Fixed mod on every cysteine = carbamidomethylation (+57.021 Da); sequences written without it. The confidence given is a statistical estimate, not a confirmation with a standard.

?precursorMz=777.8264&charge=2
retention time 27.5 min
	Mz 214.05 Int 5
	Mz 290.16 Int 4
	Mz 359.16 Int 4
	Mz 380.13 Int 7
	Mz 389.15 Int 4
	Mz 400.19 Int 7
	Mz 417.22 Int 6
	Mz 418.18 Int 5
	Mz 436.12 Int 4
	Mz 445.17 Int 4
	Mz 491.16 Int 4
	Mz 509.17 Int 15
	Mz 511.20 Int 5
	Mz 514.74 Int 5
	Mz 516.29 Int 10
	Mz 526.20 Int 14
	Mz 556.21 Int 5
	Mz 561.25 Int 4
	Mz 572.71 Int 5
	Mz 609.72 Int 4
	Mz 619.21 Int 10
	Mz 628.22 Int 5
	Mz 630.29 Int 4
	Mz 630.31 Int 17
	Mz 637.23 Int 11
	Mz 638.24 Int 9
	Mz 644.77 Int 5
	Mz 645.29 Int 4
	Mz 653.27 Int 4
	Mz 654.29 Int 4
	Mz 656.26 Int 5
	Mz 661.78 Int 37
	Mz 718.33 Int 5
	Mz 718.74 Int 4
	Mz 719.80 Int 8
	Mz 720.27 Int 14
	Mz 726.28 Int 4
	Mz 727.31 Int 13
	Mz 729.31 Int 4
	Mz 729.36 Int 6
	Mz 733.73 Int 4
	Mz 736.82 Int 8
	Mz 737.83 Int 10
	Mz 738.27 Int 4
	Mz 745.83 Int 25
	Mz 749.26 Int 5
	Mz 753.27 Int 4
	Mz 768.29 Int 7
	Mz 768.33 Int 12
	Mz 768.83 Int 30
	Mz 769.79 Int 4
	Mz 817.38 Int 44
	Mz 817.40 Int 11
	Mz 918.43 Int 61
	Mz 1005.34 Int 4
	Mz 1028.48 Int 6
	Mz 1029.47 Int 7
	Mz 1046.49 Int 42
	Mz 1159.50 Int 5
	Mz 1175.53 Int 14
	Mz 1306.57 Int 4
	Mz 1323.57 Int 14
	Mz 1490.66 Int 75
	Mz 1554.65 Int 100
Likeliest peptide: TMM[+15.9949]EQTADDVQNR
Reliability: 80%
Also possible: TM[+15.9949]MEQTADDVQNR - 20%
Protein: Apolipoprotein Eb (LOC115176693, A0A674DAN4)
Position in protein: 142-154
Ion assignments under the best match: 1554.65 is p | 918.43 is y8 | 817.38 is y7 | 1046.49 is y9 | 661.78 is y11^2+ | 768.83 is p-H2O^2+ | 745.83 is p-CH4SO^2+ | 509.17 is b4 | 1175.53 is y10 | 720.27 is b6-H2O | 727.31 is y12^2+ | 637.23 is b5 | 516.29 is y4 | 380.13 is b3 | 400.19 is y3-NH3 | 1028.48 is y9-H2O | 417.22 is y3 | 514.74 is y9-H2O^2+ | 491.16 is b4-H2O | 738.27 is b6 | 729.31 is y6-NH3 | 653.27 is y11-NH3^2+

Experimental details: Protease used: trypsin. Acquisition instrument: timsTOF Pro.